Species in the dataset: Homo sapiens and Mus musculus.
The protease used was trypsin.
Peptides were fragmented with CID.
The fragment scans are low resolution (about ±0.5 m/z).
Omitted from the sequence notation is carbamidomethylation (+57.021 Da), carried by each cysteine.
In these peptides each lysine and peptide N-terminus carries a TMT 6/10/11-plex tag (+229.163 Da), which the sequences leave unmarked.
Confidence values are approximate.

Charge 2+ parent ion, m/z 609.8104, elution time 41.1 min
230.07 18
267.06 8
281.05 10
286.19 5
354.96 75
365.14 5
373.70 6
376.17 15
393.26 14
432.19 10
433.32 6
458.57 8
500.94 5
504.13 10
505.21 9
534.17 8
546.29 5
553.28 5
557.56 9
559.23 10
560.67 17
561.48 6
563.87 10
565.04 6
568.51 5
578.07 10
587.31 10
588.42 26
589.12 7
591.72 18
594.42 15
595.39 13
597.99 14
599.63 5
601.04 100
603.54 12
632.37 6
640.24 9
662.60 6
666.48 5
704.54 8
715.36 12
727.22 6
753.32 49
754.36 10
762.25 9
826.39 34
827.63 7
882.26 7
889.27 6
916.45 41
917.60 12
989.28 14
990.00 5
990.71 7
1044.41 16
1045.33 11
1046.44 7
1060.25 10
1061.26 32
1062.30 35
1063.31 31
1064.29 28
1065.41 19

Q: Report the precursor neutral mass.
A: Mass (neutral) 1217.606 Da, computed as (m/z − 1.00728) × 2.

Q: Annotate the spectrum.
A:
666.48 y(5)+
826.39 y(6)+ +C
393.26 b(1)+ +Y
553.28 b(2)+ +C
640.24 b(3)+ +S
753.32 b(4)+ +L
916.45 b(5)+ +Y
1044.41 b(6)+ +Q
286.19 y(2)-NH3+
365.14 a(1)+
601.04 precursor-H2O++
754.36 b(4)+ isotope
917.60 b(5)+ isotope
1045.33 b(6)+ isotope

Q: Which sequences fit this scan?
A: YCSLYQR, firm, 98%